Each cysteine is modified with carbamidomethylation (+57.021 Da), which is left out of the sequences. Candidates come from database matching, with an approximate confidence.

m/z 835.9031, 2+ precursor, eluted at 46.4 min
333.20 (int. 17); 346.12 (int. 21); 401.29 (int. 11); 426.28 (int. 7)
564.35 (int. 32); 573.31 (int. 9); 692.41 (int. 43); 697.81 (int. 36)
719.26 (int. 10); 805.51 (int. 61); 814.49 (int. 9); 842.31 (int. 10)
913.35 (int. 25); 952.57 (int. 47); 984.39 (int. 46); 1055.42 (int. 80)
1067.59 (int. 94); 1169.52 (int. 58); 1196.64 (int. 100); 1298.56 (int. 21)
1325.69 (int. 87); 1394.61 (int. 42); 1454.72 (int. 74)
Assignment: SEEEEDFLQYLLR (very high, 99%)
Error: +4.9 ppm
Share of listed intensity explained: 61%
Observed mass: 1669.792 Da
Residues the ladder does not order: S1-E2, L11-R13
Labelled peaks:
m/z 401.29: y3
m/z 564.35: y4
m/z 692.41: y5
m/z 805.51: y6
m/z 952.57: y7
m/z 1067.59: y8
m/z 1196.64: y9
m/z 1325.69: y10
m/z 1454.72: y11
m/z 346.12: b3

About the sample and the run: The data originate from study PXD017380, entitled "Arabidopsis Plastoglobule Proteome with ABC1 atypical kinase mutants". Taxonomy: Arabidopsis thaliana. The study asks how loss of ABC1 atypical kinases changes the protein composition of chloroplast plastoglobules and thylakoids in Arabidopsis. Wild type and null mutants abc1k1, abc1k3 and abc1k6 were grown on soil, and plastoglobule and thylakoid proteins were separated on two gels (biological replicates). Each lane was cut into gel slices and analysed by label-free LC-MS/MS. Sample details: strain: Col-0; time: 2.5 weeks growth; medium: soil, 16 hour photoperiod. The peptides result from digestion with trypsin. Analysis was carried out on Q Exactive.